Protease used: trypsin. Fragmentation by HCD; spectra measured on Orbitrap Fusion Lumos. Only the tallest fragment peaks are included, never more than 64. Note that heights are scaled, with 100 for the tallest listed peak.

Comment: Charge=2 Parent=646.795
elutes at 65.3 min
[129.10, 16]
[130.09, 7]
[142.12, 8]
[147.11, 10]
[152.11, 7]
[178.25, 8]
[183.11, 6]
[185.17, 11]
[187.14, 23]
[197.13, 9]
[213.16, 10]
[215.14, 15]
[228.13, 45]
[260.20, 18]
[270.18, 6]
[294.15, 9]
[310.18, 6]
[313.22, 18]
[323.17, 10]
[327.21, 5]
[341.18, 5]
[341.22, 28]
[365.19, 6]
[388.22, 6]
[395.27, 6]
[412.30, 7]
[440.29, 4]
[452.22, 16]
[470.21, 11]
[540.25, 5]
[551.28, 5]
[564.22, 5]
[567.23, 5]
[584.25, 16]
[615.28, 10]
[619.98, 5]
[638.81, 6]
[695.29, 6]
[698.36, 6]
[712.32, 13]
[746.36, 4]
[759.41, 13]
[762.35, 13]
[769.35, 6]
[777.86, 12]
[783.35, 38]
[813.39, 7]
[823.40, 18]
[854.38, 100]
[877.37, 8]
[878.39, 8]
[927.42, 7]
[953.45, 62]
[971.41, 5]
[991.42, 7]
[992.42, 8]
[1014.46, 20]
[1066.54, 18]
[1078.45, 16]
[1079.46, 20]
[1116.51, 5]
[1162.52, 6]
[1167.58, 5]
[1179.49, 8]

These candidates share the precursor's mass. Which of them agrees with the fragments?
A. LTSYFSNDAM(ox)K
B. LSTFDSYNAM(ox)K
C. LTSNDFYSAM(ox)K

C. For the b and y ions, the match counts are 8 for A, 5 for B and 11 for C.

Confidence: 99%
Matched peaks: a2 187.14; y9-CH4SO 1014.46; y9 M+1 1079.46; y4 452.22; y1-H2O 129.10; y9 1078.45; b2 215.14; y6 762.35; y5 615.28; y1 147.11; y2 294.15; b2-H2O 197.13; y10 1179.49; y8 M+1 992.42; y7 877.37; y8 991.42; y1-NH3 130.09; y8-CH4SO 927.42; y3 365.19; y4-CH4SO 388.22; y5-CH4SO 551.28
Likely co-fragmented peptide: AGVLVAAQNC(cam)YK, charge 2, m/z 647.33; its peaks: b3 228.13; y2 310.18; b4 341.22; b5 440.29; y3 470.21; y4 584.25; y6 783.35; y7 854.38; y8 953.45; y9 1066.54